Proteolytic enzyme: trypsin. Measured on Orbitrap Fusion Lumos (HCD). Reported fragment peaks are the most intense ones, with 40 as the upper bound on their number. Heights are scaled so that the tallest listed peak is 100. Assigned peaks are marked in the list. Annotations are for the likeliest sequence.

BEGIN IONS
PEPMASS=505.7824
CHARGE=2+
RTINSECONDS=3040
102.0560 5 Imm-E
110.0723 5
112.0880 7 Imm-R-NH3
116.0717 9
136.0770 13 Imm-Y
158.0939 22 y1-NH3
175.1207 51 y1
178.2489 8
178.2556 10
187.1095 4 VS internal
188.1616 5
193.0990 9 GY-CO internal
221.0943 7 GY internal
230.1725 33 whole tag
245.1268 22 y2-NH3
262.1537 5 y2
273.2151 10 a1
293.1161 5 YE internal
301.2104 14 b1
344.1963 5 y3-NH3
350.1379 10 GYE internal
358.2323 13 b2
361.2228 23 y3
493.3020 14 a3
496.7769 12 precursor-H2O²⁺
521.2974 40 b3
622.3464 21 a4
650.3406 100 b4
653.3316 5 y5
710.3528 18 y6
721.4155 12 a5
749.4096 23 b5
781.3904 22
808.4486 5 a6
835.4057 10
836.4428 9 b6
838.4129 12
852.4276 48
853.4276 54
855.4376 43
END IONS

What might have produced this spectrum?
[TMT6plex]-AGYEVSR (confidence 99%)

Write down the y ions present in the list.
y1, y2, y3, y5 and y6.